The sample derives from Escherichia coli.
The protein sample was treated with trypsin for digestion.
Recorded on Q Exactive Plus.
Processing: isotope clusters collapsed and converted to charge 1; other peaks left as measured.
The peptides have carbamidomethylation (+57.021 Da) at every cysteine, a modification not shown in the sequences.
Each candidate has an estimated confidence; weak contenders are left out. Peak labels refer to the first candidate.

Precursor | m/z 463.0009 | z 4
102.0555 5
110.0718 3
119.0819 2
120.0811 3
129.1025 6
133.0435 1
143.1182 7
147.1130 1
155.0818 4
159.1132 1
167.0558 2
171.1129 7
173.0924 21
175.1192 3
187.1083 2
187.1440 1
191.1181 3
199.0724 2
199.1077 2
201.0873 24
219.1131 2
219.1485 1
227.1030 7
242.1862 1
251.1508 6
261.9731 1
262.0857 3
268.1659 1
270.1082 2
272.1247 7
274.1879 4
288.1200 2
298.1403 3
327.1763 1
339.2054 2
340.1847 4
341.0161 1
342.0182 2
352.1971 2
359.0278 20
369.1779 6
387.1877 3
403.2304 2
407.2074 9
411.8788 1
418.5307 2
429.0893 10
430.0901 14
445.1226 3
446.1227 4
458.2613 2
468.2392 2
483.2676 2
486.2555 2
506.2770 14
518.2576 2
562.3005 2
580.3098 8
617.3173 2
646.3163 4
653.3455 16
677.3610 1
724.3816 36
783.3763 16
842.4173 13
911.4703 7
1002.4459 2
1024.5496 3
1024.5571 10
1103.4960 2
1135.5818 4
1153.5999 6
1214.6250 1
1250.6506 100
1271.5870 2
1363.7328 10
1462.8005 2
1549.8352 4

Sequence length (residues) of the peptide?
The peptide is 16 residues long.

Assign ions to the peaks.
* 102.0555 = immonium E
* 110.0718 = immonium H
* 143.1182 = a2
* 159.1132 = int. SV-CO
* 171.1129 = b2
* 173.0924 = int. AE-CO
* 175.1192 = y1
* 187.1083 = int. SV
* 199.1077 = int. PE-CO
* 201.0873 = int. AE
* 227.1030 = int. PE
* 242.1862 = int. IK
* 270.1082 = int. AES-H2O
* 274.1879 = y2
* 288.1200 = int. AES
* 340.1847 = int. IPE
* 369.1779 = b4-H2O
* 387.1877 = b4
* 403.2304 = y3
* 458.2613 = a5
* 486.2555 = b5
* 518.2576 = y4
* 617.3173 = y10-NH3++
* 646.3163 = y5
* 783.3763 = y6
* 911.4703 = y7
* 1024.5571 = y8
* 1135.5818 = y9-H2O
* 1153.5999 = y9
* 1250.6506 = y10
* 1363.7328 = y11
* 1462.8005 = y12
* 1549.8352 = y13

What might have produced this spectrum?
VAESVIPEIKHQDEVR
Conf.: near certain, 99%
Alternative assignments: none

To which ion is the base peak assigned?
Ion y10 is the peak at m/z 1250.6506: the last 10 residues (PEIKHQDEVR), charge 1+.